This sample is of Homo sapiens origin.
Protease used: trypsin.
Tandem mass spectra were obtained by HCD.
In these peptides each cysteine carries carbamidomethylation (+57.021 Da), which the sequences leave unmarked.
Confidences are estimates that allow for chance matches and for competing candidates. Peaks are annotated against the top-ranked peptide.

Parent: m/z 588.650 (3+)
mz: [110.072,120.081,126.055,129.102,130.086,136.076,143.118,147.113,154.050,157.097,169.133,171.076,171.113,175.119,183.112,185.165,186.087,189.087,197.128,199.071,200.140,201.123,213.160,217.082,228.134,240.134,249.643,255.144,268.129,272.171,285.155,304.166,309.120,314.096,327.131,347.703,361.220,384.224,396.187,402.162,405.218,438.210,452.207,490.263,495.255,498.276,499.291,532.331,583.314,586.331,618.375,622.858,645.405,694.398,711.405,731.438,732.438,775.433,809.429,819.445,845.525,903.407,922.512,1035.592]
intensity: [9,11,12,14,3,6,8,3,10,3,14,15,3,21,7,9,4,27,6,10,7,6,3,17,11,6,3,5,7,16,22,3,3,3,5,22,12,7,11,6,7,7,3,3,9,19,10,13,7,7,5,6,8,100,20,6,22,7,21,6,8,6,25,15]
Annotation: 110.072 (immonium H); 129.102 (GV-CO internal); 157.097 (GV internal); 169.133 (PV-CO internal); 175.119 (y1); 185.165 (VI-CO internal); 186.087 (QG internal); 189.087 (a2); 197.128 (PV internal); 199.071 (b2-H2O); 200.140 (VQ-CO internal); 213.160 (VI internal); 217.082 (b2); 228.134 (VQ internal); 249.643 (y4++); 285.155 (QGV internal); 327.131 (b3-H2O); 347.703 (y6++); 361.220 (y3); 384.224 (GVQV internal); 402.162 (b4); 405.218 (y7++); 498.276 (y4); 622.858 (y11-H2O++); 694.398 (y6); 809.429 (y7); 922.512 (y8); 1035.592 (y9)
Hits:
1) SEQGVQVILDPVHSVR at M+1 (more likely than not)
2) SEQGVQ[Deamidated]VILDPVHSVR (less likely)
A deamidated peptide is hard to tell from a heavier isotope of the unmodified one.
Neutral mass: 1762.928 Da (M+1 peak)